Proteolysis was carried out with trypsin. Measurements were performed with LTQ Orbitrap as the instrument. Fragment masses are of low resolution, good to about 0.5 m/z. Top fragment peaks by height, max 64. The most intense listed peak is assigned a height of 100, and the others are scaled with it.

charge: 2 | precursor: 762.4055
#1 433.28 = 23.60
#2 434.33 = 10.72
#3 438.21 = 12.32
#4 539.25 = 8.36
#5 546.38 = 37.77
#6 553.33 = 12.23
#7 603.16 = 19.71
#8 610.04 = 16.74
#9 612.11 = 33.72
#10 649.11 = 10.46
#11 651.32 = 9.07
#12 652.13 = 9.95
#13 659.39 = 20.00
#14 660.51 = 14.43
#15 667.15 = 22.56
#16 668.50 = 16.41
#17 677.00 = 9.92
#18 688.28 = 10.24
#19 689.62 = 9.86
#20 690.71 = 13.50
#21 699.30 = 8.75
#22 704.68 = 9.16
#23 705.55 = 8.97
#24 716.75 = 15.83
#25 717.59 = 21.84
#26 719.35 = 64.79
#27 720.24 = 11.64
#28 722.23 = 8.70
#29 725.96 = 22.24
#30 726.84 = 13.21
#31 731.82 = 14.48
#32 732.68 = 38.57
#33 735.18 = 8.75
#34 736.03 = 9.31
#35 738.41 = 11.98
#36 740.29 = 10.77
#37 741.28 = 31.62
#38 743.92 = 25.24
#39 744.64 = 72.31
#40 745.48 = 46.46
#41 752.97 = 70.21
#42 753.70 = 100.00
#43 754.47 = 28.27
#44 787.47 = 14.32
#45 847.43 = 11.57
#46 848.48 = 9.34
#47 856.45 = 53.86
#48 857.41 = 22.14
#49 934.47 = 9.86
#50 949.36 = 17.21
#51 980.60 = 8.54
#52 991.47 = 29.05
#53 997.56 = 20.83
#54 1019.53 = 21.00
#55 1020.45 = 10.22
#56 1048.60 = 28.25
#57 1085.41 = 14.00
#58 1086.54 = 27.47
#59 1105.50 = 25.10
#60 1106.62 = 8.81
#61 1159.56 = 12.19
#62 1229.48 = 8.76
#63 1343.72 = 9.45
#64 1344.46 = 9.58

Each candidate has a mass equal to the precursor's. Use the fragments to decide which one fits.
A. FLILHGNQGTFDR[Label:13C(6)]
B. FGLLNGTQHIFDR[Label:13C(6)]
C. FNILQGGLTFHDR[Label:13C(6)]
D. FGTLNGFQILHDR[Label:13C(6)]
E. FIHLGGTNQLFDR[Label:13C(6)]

(D)

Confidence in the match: firm
Peak labels: 753.70 precursor-H2O++, 719.35 b7-H2O, 546.38 y4, 991.47 y8, 1105.50 y9, 433.28 y3, 659.39 y5, 610.04 y10++, 787.47 y6, 553.33 y9++, 720.24 b7-H2O isotope, 847.43 b8-H2O, 934.47 y7, 1343.72 b12, 1106.62 y9 isotope